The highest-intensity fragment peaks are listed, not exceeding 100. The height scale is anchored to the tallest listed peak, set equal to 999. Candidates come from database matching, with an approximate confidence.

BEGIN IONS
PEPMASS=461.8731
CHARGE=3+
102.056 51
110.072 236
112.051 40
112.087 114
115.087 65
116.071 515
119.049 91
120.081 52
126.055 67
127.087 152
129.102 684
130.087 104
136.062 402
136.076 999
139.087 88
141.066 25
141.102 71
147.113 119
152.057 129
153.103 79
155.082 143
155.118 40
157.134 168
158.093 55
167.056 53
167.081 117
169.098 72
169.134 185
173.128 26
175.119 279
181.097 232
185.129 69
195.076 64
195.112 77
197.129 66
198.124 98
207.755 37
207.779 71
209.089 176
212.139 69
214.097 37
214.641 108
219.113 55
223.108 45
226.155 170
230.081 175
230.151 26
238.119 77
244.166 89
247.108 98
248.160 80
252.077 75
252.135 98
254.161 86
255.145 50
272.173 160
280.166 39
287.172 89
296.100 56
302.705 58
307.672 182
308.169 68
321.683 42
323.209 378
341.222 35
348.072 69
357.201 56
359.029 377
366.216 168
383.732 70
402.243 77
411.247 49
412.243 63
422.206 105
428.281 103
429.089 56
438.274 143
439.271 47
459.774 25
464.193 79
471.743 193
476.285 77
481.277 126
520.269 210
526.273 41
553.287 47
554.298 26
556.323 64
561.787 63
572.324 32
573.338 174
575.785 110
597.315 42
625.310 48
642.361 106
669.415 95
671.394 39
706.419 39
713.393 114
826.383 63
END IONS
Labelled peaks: 175.119 y1 | 272.173 y2 | 214.641 y3^2+ | 307.672 y5^2+ | 422.206 y7^2+ | 471.743 y8^2+ | 520.269 y9^2+ | 158.093 y1-NH3 | 254.161 y2-H2O | 255.145 y2-NH3 | 411.247 y3-NH3 | 526.273 y4-NH3 | 597.315 y5-NH3 | 826.383 y7-NH3 | 561.787 y10-H3PO4^2+ | 247.108 b2-H3PO4 | 112.087 imm(R-NH3) | 136.076 imm(Y) | 308.169 y5^2+ 13C
First choice: YT[Phospho]PVNDADRPR, probability 0.99
Modified residues: phosphorylation on T2
Error: -0.4 ppm
Matched intensity: 25%
Bonds covered: 7 of 10
Observed mass: 1382.597 Da
Residues the ladder does not order: Y1-T2, N5-D6, A7-D8

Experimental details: Taxonomy: Neurospora crassa. Instrument | Q Exactive.